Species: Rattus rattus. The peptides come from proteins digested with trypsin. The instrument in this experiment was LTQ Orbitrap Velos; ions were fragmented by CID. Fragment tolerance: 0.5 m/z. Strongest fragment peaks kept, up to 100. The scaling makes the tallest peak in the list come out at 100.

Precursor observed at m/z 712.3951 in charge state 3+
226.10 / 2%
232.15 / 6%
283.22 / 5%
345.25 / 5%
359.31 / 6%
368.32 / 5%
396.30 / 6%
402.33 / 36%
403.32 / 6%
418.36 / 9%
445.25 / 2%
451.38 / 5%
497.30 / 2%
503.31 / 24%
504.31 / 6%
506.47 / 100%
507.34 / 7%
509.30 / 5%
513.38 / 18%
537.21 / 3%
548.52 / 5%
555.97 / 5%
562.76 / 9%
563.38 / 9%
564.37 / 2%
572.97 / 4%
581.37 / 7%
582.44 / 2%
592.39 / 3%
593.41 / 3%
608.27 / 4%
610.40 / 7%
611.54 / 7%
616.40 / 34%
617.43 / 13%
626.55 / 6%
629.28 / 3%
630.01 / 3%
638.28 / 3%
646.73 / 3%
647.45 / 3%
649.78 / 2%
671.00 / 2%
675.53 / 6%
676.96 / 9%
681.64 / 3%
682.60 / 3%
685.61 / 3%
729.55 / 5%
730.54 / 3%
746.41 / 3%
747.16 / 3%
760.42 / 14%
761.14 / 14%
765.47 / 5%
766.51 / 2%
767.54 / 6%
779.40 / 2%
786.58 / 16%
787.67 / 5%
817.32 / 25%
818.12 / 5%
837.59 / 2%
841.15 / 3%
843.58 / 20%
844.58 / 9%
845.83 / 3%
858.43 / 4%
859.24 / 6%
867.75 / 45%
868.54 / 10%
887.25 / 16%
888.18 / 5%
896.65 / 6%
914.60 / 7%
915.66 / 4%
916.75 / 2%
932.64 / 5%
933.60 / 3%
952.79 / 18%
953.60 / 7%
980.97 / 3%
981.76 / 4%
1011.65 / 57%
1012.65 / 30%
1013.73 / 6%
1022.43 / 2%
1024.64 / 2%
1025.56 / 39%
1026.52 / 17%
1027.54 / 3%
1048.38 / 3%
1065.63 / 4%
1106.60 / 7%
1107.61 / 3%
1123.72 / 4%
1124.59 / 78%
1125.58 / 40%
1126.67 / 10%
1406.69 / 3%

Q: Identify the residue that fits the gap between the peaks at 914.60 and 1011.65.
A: The two peaks differ by 97.05; this matches proline (P), residue mass 97.05.

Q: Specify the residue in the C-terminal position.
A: The residue is arginine (R).

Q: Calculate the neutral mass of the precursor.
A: 2134.163 Da, i.e. (m/z − 1.00728) × 3.

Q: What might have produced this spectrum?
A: (itraq8)-LYGEEEVPAGGIITGIGR
Confidence: 99%

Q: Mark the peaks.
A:
506.47  y11++
1124.59  b7+
1011.65  y11+
867.75  b14++
1125.58  b7+ isotope
1025.56  b6+
402.33  y4+
616.40  y6+
1012.65  y11+ isotope
817.32  b13++
503.31  y5+
843.58  y9+
952.79  b16++
513.38  b6++
1026.52  b6+ isotope
887.25  b15-H2O++
786.58  y8+
760.42  b12++
617.43  y6+ isotope
562.76  b7++
563.38  b2-H2O+
418.36  b1+
844.58  y9+ isotope
610.40  a3+
914.60  y10+
581.37  b2+
1106.60  b7-H2O+
504.31  y5+ isotope
403.32  y4+ isotope
232.15  y2+
767.54  b4+
787.67  y8+ isotope
729.55  y7+
345.25  y3+
555.97  y12++
915.66  y10+ isotope
730.54  y7+ isotope
1107.61  b7-H2O+ isotope
1406.69  b11+
564.37  b2-H2O+ isotope
582.44  b2+ isotope

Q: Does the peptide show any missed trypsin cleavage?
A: None were missed.